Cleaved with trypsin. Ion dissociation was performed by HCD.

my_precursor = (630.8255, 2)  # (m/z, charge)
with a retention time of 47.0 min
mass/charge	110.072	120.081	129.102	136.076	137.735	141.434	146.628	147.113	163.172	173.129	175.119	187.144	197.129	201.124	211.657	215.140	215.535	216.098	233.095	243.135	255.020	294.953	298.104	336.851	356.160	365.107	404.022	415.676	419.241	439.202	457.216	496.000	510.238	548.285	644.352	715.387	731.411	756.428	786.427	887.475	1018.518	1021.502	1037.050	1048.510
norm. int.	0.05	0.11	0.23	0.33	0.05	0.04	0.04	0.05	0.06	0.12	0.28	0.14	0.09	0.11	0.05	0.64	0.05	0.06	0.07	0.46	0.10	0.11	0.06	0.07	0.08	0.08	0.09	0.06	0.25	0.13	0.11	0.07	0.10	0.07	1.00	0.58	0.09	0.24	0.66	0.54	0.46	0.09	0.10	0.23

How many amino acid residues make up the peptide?
It contains 11 residues.

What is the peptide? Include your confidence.
EIMTAAPQPFR
How sure: 99%
Other contenders: -

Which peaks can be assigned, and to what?
644.352 is y5, 786.427 is y7, 215.140 is a2, 715.387 is y6, 887.475 is y8, 243.135 is b2, 1018.518 is y9, 175.119 is y1, 419.241 is y3, 457.216 is b4-H2O, 120.081 is imm F, 233.095 is internal MT

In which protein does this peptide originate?
Extracellular matrix organizing protein FRAS1 (FRAS1, Q86XX4), residues 2419 to 2429.

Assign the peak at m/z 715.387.
At m/z 715.387 the ion is y6, which denotes the last 6 residues (APQPFR), charge 1+.

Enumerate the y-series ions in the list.
y1, y3, y5, y6, y7, y8 and y9.

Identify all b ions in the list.
b2.